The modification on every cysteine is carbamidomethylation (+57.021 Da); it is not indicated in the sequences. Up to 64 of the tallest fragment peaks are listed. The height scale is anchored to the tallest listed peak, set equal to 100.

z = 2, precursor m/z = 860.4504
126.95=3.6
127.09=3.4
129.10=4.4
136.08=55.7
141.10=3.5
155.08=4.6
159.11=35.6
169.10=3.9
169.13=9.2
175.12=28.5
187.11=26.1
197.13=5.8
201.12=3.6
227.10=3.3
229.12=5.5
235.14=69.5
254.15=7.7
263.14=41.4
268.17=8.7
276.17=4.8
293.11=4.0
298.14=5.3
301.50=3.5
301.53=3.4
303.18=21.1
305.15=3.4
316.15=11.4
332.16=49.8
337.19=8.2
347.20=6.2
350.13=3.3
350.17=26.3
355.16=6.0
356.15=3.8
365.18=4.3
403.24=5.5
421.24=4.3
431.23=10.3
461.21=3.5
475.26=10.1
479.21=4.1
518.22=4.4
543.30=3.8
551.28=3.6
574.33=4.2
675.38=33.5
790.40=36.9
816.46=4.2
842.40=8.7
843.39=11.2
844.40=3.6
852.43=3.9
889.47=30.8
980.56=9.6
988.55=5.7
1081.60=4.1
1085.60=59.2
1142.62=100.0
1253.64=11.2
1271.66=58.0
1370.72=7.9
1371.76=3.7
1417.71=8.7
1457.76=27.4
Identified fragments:
- 175.12: y1 +R
- 276.17: y2 +T
- 347.20: y3 +A
- 475.26: y4 +Q
- 574.33: y5 +V
- 675.38: y6 +T
- 790.40: y7 +D
- 889.47: y8 +V
- 988.55: y9 +V
- 1085.60: y10 +P
- 543.30: y10^2
- 1142.62: y11 +G
- 1271.66: y12 +E
- 1370.72: y13 +V
- 1457.76: y14 +S
- 263.14: b2 +YV
- 350.17: b3 +S
- 1253.64: y12-H2O
- 332.16: b3-H2O
- 431.23: b4-H2O
- 235.14: a2
- 127.09: internal GP-CO
- 155.08: internal GP
- 159.11: internal VS-CO
- 169.10: internal VS-H2O
- 169.13: internal PV-CO
- 187.11: internal VS
- 197.13: internal PV
- 201.12: internal TV
- 229.12: internal VE
- 254.15: internal GPV
- 298.14: internal SVE-H2O
- 316.15: internal SVE
- 136.08: Imm-Y
Interpretation: YVSVEGPVVDTVQATR
Estimated probability: 99%
Next best: none in contention
PTMs: none
Calculated mass: 1718.8839 Da
Bonds covered: 14 of 15
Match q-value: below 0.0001

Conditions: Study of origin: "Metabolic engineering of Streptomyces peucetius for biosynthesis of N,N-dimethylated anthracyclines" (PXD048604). Taxon: Streptomyces peucetius subsp. caesius. The protein sample was treated with trypsin for digestion. Spectra were acquired by HCD fragmentation; the instrument was Q Exactive HF.